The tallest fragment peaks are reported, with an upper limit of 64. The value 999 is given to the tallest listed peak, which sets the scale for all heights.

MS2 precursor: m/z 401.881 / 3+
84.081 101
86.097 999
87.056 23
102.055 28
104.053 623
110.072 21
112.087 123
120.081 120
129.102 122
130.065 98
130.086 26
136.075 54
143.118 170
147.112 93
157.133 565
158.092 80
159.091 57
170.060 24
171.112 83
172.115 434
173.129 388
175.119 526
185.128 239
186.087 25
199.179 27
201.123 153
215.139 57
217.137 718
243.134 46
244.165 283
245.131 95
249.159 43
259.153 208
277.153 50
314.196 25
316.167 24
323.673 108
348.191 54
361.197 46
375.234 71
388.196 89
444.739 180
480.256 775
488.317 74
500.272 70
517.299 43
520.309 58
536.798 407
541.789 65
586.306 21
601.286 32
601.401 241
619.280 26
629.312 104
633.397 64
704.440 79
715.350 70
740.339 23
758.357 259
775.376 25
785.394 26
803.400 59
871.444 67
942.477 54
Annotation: y1 +R at 175.119, y3 +WR at 517.299, y3^2 at 259.153, y4^2 +E at 323.673, y5 +E at 775.376, y5^2 at 388.196, y6^2 +I at 444.739, y7^2 +A at 480.256, y8^2 +L at 536.798, b2 +ML at 245.131, b3 +A at 316.167, y1-NH3 at 158.092, y2-NH3 at 314.196, y3-NH3 at 500.272, y4-NH3 at 629.312, y5-NH3 at 758.357, y6-NH3 at 871.444, y7-NH3 at 942.477, a2 at 217.137, internal-LA-CO at 157.133, internal-LA at 185.128, internal-IE-CO at 215.139, internal-IE at 243.134, Imm-L/I at 86.097, Imm-E at 102.055, Imm-M at 104.053, Imm-R-NH3 at 112.087, Imm-W at 159.091
Call: MLAIEEWRR (99%)
PTMs: none; Molecular formula: C53H86N16O14S; Theoretical neutral mass: 1202.6230 Da; Matched intensity: 66%; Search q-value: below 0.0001; Order not fixed by the main ion series: W7-R8

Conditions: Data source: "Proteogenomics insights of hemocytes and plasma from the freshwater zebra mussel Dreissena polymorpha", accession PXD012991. Source species: Dreissena polymorpha. Digestion was done with trypsin. Instrument of acquisition: Q Exactive.